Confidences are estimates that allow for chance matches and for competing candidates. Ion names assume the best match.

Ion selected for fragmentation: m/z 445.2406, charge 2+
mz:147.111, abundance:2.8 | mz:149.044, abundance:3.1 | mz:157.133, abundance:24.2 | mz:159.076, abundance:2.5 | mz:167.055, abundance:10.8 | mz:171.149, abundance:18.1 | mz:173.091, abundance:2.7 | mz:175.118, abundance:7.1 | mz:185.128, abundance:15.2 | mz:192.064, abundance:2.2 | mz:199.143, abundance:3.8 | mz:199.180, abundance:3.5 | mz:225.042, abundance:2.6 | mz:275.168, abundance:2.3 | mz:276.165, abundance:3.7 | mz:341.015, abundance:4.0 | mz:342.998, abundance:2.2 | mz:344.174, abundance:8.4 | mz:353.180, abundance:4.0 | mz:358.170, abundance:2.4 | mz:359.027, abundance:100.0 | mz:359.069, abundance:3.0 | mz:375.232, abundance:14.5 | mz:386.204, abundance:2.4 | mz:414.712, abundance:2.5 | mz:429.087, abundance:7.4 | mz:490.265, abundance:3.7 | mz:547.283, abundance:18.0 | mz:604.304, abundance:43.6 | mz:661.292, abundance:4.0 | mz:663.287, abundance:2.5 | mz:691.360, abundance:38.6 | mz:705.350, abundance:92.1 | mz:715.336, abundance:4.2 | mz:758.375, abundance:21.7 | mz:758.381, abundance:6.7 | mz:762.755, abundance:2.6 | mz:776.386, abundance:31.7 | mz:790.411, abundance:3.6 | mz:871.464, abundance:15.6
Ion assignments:
157.133,a2+
159.076,TG internal
173.091,AT internal
175.118,y1+
185.128,b2+
276.165,y2+
344.174,y7-H2O++
353.180,y7++
375.232,y3+
490.265,y4+
547.283,y5+
604.304,y6+
705.350,y7+
758.381,y8-H2O+
776.386,y8+
Best match: LATGGDVTR, very high, 99%
Modified residues: none
Formula: C36H64N12O14
Calculated monoisotopic mass: 888.4665 Da
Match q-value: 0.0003
Protein: STE20/SPS1-related proline-alanine-rich protein kinase (STK39, Q9UEW8)
Taxon: Homo sapiens
Order not fixed by the main ion series: none

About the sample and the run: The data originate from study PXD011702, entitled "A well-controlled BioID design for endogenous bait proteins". Sample organism: Homo sapiens. The sample: strain: HCT116; material: cells; treatment: doxorubicin and biotin; dose: doxorubicin 1 µM; biotin 50 µM; time: 24 h; medium: McCoy's 5A with dialyzed FBS; extract: streptavidin enrichment of biotinylated proteins. For digestion, trypsin was used. The instrument in this experiment was Q Exactive. These are deconvoluted peaks, so an ion of higher charge, the precursor included, can appear at its 1+ m/z.